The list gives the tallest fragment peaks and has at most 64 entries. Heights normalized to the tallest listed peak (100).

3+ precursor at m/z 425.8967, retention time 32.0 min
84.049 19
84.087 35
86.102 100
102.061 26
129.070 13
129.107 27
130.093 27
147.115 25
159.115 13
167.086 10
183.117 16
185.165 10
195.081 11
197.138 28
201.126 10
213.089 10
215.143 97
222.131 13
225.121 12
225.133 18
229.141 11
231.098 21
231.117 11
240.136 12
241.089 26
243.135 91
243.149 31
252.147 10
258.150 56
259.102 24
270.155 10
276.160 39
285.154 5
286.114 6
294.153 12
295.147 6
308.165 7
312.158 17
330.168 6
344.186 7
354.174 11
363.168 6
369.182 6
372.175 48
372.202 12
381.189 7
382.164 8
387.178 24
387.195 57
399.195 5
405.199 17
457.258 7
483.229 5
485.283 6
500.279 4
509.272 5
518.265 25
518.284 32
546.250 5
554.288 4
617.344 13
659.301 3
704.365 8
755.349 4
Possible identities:
1) LEEISSVIEEK [firm]
Modifications: none | Molecular formula: C55H94N12O22 | Monoisotopic mass: 1274.6606 Da | Intensity explained: 46% | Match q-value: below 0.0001 | Precursor neutral mass: 1274.668 Da
What each peak is:
* 215.143 = a2
* 243.135 = b2
* 387.195 = y3-H2O
* 258.150 = y2-H2O
* 372.175 = b3
* 276.160 = y2
* 518.284 = y4
* 147.115 = y1
* 312.158 = int. EIS-H2O
* 405.199 = y3
* 183.117 = int. IS-H2O
* 617.344 = y5
* 225.121 = b2-H2O
* 354.174 = b3-H2O
* 201.126 = int. IS
* 704.365 = y6
* 344.186 = a3
* 330.168 = int. EIS
* 554.288 = b5-H2O
* 500.279 = y4-H2O
* 659.301 = b6

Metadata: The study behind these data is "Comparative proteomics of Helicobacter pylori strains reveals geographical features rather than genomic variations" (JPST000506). Conditions of this sample: organism: Helicobacter pylori. The proteins underwent trypsin digestion.